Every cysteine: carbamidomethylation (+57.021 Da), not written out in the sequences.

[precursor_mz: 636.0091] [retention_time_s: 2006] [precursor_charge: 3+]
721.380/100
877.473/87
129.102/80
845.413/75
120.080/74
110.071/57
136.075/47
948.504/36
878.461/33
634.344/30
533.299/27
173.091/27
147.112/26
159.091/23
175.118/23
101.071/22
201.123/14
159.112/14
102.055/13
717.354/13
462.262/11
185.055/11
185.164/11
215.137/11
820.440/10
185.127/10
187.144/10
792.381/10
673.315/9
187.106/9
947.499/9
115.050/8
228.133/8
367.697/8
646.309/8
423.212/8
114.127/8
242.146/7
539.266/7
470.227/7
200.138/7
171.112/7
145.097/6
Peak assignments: y7 (721.380), y9 (877.473), b8 (845.413), y10 (948.504), y6 (634.344), y5 (533.299), b2 (173.091), y1 (175.118), Q immonium (101.071), TV internal (201.123), VS-CO internal (159.112), b7 (717.354), y4 (462.262), y8 (820.440), LA internal (185.127), VS internal (187.106), AGV internal (228.133), b6 (646.309), b8 2+ (423.212), QL internal (242.146), VA internal (171.112), a2 (145.097)
Top hit: ATMKDVAQLAGVSTATVSR (confidence 99%)
Modifications: none | Elemental formula: C79H140N24O28S | Monoisotopic mass: 1904.9990 Da | Precursor mass error: +3.4 ppm | Intensity explained: 54% | Cleavages seen: 12 of 18 | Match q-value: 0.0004 | Source protein: HTH-type transcriptional repressor CytR (VC_2677, Q9KNQ4) | Position in protein: 2-20 | Measured neutral mass: 1905.005 Da | Order taken from the database: A1-T2, M3-V6, T16-S18

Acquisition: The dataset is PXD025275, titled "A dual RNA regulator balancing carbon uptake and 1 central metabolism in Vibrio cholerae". Species sampled: Vibrio cholerae O1 biovar El Tor str. N16961. Co-immunoprecipitation proteomics to identify proteins binding the small protein VcdP in Vibrio cholerae. Wild-type cells carrying an empty vector control or a SPA-tagged VcdP over-expression plasmid were pulled down with anti-FLAG antibody, in three replicates each. The sample: material: cell lysate immunoprecipitate; genotype: wild type with empty vector control; treatment: anti-FLAG pull-down; medium: LB; time: mid-log phase. Protease used: trypsin. These are HCD spectra acquired on Q Exactive Plus.